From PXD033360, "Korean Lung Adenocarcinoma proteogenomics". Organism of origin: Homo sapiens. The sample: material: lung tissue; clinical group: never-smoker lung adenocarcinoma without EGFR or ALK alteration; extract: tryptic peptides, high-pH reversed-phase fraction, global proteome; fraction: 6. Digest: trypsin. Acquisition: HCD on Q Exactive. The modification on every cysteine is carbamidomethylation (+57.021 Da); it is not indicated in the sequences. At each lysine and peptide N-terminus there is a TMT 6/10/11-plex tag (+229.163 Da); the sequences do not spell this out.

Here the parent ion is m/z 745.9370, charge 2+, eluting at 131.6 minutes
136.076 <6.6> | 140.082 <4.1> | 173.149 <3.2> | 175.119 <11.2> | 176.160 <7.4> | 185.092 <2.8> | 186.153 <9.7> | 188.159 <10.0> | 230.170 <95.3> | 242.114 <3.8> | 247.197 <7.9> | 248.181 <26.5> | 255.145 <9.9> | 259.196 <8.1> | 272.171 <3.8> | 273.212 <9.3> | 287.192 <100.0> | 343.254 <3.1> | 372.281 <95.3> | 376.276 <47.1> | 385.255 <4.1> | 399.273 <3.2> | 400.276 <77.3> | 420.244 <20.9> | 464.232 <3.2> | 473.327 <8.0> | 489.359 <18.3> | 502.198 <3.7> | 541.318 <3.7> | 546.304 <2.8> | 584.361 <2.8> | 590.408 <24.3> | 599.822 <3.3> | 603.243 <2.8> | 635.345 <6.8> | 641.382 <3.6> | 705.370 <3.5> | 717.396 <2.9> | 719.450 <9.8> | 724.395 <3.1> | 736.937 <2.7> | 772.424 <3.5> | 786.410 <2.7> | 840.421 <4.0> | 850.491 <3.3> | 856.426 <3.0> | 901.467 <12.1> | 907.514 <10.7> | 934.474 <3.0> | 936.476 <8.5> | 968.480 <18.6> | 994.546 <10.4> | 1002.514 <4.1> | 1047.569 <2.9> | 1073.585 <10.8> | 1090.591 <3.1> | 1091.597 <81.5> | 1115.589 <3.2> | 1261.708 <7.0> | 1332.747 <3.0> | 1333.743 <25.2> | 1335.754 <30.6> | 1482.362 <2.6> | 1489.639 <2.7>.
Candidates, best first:
1. GIPSGMETLK (confident)
Modified residues: only the fixed ones | Monoisotopic mass: 1489.8580 Da | Precursor error: +1.0 ppm | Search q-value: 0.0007 | Neutral mass: 1489.859 Da | Residues whose order the peaks leave open: none
Labelled peaks:
m/z 185.09: internal PS
m/z 230.17: whole tag
m/z 242.11: internal PSG
m/z 259.20: a(1)+
m/z 287.19: b(1)+
m/z 372.28: a(2)+
m/z 376.28: y(1)+
m/z 400.28: b(2)+
m/z 489.36: y(2)+
m/z 502.20: internal PSGME
m/z 546.30: y(8)++
m/z 584.36: b(4)+
m/z 590.41: y(3)+
m/z 603.24: internal PSGMET
m/z 641.38: b(5)+
m/z 719.45: y(4)+
m/z 736.94: prec-H2O++
m/z 772.42: b(6)+
m/z 850.49: y(5)+
m/z 901.47: b(7)+
m/z 907.51: y(6)+
m/z 994.55: y(7)+
m/z 1002.51: b(8)+
m/z 1073.59: y(8)-H2O+
m/z 1091.60: y(8)+
m/z 1115.59: b(9)+